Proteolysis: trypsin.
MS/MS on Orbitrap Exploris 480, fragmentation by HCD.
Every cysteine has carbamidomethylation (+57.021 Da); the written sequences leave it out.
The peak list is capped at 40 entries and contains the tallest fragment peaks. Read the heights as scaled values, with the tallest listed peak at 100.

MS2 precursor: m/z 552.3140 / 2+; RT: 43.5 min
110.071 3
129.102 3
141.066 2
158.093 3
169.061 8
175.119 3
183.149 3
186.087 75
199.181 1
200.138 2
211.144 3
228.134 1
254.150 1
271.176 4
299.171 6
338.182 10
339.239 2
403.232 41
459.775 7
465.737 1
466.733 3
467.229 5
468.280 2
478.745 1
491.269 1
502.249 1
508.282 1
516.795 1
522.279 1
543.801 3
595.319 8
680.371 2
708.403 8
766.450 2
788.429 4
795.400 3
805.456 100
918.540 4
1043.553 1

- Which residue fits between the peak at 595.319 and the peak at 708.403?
  With a residue mass of 113.084, leucine or isoleucine (L/I) matches the gap of 113.084.

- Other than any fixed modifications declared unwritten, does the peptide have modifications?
  Negative.

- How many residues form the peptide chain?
  The peptide is 9 residues long.

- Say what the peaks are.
  y6 (805.456) | b2 (186.087) | y6^2 (403.232) | y2 (338.182) | y4 (595.319) | y5 (708.403) | b2-NH3 (169.061) | y7^2 (459.775) | b3 (299.171) | y3 (467.229) | y7 (918.540) | y6-NH3 (788.429) | a3 (271.176) | int(IP-CO) (183.149) | prec-NH3^2 (543.801) | int(IP) (211.144) | y1 (175.119) | a2 (158.093) | int(NI-CO) (200.138) | b7 (766.450) | int(PLK) (339.239) | int(PLKE) (468.280) | y8^2 (516.795) | y8-NH3^2 (508.282) | int(NI) (228.134)

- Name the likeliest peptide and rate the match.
  ANIPLKEYR (99%)